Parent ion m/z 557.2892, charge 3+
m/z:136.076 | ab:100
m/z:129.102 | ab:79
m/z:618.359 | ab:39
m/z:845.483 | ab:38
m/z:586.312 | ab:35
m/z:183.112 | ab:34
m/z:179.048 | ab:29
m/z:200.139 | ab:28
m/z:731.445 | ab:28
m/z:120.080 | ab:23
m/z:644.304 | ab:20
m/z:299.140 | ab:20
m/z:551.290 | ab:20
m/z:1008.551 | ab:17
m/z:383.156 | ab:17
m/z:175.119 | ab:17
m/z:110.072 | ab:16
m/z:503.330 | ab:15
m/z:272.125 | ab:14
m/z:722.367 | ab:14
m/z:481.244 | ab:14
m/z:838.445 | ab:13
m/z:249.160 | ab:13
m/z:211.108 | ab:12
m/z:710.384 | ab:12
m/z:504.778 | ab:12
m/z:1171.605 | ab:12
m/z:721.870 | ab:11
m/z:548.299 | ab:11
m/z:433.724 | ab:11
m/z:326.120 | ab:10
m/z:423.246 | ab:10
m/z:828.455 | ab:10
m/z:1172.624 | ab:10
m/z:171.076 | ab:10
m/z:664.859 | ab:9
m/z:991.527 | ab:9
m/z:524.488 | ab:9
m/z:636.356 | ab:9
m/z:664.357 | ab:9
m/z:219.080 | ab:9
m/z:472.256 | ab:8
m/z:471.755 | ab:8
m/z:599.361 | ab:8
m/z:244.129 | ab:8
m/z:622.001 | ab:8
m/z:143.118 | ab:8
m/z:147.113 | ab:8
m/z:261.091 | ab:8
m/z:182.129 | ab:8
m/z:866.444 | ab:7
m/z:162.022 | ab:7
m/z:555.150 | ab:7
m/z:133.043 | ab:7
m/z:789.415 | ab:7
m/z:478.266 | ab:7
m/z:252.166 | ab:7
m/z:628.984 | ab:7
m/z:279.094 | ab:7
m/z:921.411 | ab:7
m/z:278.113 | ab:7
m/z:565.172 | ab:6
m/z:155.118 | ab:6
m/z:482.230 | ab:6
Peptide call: QVDGVYYNLDSKLR - very high
Modified residues: none
Chemical formula: C74H116N20O24
Explained intensity: 54%
Bond coverage: 9 of 13
Source protein: Josephin-2 (JOSD2, Q8TAC2)
Protein positions: 131-144
Protein's organism: Homo sapiens
Ion assignments: imm Y = 136.076; y1 = 175.119; a2 = 200.139; b2-NH3 = 211.108; y4++ = 252.166; int(VDG) = 272.125; int(YN) = 278.113; b4-NH3 = 383.156; y7++ = 423.246; b5-H2O = 481.244; b5-NH3 = 482.230; y4 = 503.330; y8++ = 504.778; prec-H2O+++ = 551.290; y9++ = 586.312; y5 = 618.359; b6-H2O = 644.304; y11++ = 664.357; y11++ M+1 = 664.859; y12++ = 721.870; y12++ M+1 = 722.367; y6 = 731.445; y7-NH3 = 828.455; y7 = 845.483; b8-H2O = 921.411; y8-NH3 = 991.527; y8 = 1008.551; y9 = 1171.605

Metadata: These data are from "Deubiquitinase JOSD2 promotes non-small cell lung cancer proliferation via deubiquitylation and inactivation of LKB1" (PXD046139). The sample was sourced from Homo sapiens. Protein digestion was performed with trypsin. Acquisition: HCD on Q Exactive Plus.